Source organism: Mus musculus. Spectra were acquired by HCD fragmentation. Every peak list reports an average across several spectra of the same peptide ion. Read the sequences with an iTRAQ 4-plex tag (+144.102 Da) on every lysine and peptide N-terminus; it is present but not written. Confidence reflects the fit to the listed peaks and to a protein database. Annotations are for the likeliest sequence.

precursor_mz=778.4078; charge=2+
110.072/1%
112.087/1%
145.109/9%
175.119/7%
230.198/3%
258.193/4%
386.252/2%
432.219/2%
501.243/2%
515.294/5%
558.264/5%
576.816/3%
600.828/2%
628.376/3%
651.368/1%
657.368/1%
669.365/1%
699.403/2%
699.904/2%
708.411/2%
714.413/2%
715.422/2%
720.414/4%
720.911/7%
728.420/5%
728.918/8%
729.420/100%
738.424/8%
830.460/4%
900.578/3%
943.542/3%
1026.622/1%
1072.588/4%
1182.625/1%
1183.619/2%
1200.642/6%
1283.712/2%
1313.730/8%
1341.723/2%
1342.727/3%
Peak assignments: 112.09 imm R-NH3, 145.11 whole tag, 175.12 y1, 230.20 a1, 258.19 b1, 386.25 b2, 432.22 y3, 501.24 y4-H3PO4, 515.29 b3, 558.26 y5-H3PO4, 600.83 y9-H3PO4(2+), 628.38 b4, 729.42 precursor-H3PO4(2+), 830.46 y6-H3PO4, 900.58 b5, 943.54 y7-H3PO4, 1026.62 b7-H3PO4, 1072.59 y8-H3PO4, 1200.64 y9-H3PO4, 1283.71 b9-H3PO4
Plausible peptides:
1. IQELKGS[Phospho]QER, confident
Modified residues: phosphorylation on S7 | Chemical formula: C57[13C]6H111N18[15N]2O23P | Calculated monoisotopic mass: 1554.8011 Da | Matched intensity: 71% | Bonds covered: 7 of 9 | Species: Mus musculus | Order not shown by the fragments: G6-S7, Q8-E9